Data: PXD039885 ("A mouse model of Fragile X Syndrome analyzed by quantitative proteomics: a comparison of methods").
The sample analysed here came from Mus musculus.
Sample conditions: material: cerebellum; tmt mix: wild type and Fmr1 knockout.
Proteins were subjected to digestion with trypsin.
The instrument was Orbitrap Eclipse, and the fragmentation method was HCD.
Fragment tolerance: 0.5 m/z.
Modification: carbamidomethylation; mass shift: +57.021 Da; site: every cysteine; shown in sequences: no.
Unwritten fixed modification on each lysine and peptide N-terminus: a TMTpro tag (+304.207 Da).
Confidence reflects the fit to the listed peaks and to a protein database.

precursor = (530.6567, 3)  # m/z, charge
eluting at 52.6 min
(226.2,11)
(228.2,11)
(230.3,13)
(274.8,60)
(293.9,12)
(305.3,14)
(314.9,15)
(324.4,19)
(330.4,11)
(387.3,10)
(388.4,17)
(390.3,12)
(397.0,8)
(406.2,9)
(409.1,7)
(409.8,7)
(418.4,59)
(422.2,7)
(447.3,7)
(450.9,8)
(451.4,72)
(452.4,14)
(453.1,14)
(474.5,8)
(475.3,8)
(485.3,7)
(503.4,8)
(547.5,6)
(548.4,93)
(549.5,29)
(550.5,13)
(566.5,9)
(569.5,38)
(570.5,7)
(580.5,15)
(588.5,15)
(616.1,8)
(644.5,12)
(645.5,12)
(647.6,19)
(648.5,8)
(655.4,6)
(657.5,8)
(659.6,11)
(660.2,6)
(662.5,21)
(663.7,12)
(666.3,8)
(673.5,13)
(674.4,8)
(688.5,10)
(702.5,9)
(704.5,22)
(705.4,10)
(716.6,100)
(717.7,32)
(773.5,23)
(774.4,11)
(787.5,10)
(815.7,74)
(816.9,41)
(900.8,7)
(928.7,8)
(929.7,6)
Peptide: TYFVINPK - 99%
Molecular formula: C64[13C]14H122N12[15N]4O18
Calculated monoisotopic mass: 1588.9474 Da
Matched intensity: 54%
Bond coverage: 7 of 7
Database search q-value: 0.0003
Source protein: Adenylate cyclase type 2 (Adcy2, Q80TL1)
Location: 459-466
Observed mass: 1588.948 Da
Residues the ladder does not order: none
Peak labels:
y2++	274.8
y4++	388.4
b1	406.2
y1	451.4
y1 isotope	452.4
y2	548.4
y2 isotope	549.5
b2	569.5
y3-H2O	644.5
y3-NH3	645.5
y3	662.5
a3	688.5
b3	716.6
b3 isotope	717.7
b4	815.7
b4 isotope	816.9
b5	928.7